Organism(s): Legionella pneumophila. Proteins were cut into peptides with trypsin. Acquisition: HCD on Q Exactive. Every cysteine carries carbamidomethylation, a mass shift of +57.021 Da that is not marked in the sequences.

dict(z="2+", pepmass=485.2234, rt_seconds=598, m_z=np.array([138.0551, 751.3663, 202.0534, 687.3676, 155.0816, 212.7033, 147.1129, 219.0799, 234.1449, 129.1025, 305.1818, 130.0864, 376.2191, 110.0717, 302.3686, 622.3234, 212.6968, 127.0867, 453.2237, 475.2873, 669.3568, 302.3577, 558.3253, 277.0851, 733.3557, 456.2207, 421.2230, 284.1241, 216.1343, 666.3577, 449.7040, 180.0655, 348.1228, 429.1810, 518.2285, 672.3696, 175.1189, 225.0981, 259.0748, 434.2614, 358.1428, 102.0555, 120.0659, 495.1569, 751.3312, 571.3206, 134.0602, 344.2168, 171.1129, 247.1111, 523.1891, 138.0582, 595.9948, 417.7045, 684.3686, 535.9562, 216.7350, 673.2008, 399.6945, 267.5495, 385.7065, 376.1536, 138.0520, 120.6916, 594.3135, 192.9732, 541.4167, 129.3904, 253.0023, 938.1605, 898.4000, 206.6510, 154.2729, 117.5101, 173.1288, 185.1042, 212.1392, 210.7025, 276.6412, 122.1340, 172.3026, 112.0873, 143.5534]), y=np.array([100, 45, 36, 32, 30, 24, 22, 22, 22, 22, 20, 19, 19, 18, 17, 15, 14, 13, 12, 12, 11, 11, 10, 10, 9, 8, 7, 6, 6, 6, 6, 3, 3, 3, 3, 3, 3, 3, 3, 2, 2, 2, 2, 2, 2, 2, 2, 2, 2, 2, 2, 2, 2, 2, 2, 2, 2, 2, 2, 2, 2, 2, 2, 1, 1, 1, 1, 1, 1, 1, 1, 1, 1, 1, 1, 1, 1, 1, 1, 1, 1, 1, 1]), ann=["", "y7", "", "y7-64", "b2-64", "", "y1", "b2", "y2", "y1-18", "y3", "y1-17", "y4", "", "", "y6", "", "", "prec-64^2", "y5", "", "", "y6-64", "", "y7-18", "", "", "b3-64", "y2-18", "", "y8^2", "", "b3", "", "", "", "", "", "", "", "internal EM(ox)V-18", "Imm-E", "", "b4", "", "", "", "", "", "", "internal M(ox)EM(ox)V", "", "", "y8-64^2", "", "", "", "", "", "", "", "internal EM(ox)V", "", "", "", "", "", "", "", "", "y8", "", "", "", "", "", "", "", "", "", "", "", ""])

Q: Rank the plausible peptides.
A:
#1 AM(ox)EM(ox)VAASK (prob. 99%)